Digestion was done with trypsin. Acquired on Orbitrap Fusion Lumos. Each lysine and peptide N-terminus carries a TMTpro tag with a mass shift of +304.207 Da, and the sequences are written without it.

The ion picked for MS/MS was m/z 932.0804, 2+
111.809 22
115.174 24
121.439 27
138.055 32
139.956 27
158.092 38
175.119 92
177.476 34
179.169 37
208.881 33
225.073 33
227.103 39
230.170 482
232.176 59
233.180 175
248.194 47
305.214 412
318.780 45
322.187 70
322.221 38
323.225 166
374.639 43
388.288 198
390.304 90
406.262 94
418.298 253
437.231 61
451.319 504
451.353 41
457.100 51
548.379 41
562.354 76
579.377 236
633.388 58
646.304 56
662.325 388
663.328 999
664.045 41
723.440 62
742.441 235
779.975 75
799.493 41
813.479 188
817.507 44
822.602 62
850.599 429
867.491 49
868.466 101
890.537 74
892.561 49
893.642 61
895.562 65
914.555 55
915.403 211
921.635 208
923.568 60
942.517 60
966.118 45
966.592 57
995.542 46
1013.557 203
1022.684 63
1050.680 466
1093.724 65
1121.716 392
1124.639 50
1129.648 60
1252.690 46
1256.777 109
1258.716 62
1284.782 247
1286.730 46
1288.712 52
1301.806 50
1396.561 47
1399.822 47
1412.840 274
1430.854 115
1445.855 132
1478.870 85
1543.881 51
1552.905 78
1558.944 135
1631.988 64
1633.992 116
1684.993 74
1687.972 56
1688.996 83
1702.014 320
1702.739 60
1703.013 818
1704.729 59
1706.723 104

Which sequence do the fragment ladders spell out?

Precursor m/z 932.0804 at 2+ works out to 1862.146 Da neutral mass.

y-ion series, C-terminus onward, starting at 19.018 (water plus a proton):
y1 451.319: +432.301 = K(+304.21)
y2 579.377: +128.058 = Q
y3 742.441: +163.064 = Y
y4 813.479: +71.038 = A
y5 942.517: +129.038 = E
y6 1013.557: +71.040 = A
y7 1445.855: +432.298 = K(+304.21)
Subtract the last y ion from the whole peptide (MH+): 417.30 = L/I with the terminal +304.21

b series, N-terminal residue first, counted from a proton (1.007):
b1 418.298: +417.291 = L/I with the terminal +304.21
b2 850.599: +432.301 = K(+304.21)
b3 921.635: +71.036 = A
b4 1050.680: +129.045 = E
b5 1121.716: +71.036 = A
b6 1284.782: +163.066 = Y
b7 1412.840: +128.058 = Q
How far from the last b ion to MH+ minus water? 432.30 = K(+304.21)

Matched to LKAEAYQK, 1862.145 Da calc. The steps do not tell L from I, so the letters chosen there are not shown by the ladders.

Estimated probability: 99%
Annotated peaks: 305.214 (intact tag), 390.304 (a1), 418.298 (b1), 451.319 (y1), 562.354 (y2-NH3), 579.377 (y2), 633.388 (KAE internal), 723.440 (y7 2+), 742.441 (y3), 813.479 (y4), 822.602 (a2), 850.599 (b2), 893.642 (a3), 921.635 (b3), 923.568 (p-NH3 2+), 942.517 (y5), 995.542 (y6-H2O), 1013.557 (y6), 1022.684 (a4), 1050.680 (b4), 1093.724 (a5), 1121.716 (b5), 1256.777 (a6), 1284.782 (b6), 1412.840 (b7), 1445.855 (y7)